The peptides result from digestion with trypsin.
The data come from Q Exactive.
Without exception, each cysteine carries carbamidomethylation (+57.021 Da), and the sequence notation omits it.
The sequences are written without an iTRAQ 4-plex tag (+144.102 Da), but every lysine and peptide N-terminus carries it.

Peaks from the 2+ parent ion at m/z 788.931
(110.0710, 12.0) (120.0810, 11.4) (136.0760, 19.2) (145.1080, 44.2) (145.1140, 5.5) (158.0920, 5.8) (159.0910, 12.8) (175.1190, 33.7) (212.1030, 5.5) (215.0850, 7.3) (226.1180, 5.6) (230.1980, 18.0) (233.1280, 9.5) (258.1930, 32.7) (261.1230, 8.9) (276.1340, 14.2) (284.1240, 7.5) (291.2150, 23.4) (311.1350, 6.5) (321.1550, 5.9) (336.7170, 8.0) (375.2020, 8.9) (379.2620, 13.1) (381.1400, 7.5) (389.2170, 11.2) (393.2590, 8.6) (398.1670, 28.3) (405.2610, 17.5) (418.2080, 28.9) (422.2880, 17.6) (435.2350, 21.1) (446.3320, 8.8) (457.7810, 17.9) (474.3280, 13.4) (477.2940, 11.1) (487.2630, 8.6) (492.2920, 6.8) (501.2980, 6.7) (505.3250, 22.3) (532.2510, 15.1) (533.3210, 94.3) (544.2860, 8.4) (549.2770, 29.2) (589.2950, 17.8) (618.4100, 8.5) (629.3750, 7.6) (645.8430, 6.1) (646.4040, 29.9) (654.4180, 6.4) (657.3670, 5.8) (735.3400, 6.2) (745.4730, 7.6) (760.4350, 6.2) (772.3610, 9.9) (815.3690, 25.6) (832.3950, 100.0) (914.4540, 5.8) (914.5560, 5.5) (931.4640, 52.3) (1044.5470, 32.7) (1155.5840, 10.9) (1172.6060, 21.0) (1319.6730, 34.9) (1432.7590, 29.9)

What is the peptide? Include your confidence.
LFQIVPGENPYR
Estimated probability: 0.99

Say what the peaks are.
y_1 175.1190, y_3 435.2350, y_4 549.2770, y_6 735.3400, y_7 832.3950, y_8 931.4640, y_9 1044.5470, y_10 1172.6060, y_11 1319.6730, b_1 258.1930, b_2 405.2610, b_3 533.3210, b_4 646.4040, b_5 745.4730, y_1-NH3 158.0920, y_2-NH3 321.1550, y_3-NH3 418.2080, y_4-NH3 532.2510, y_7-NH3 815.3690, y_10-NH3 1155.5840, b_4-NH3 629.3750, a_1 230.1980, a_3 505.3250, a_4 618.4100, internal NP 212.1030, internal PY-CO 233.1280, internal PY 261.1230, internal FQ 276.1340, internal PGE 284.1240, internal FQI 389.2170, internal PGEN 398.1670, immonium F 120.0810, immonium Y 136.0760, intact tag 145.1080

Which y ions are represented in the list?
y1, y3, y4, y6, y7, y8, y9, y10 and y11.

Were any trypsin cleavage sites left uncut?
The peptide contains none.

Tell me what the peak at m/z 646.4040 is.
The signal at m/z 646.4040 is annotated b_4: the first 4 residues (LFQI), charge 1+.

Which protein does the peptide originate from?
CMP-N-acetylneuraminate-beta-galactosamide-alpha-2,3-sialyltransferase 2 (St3gal2, Q11204), residues 131 to 142.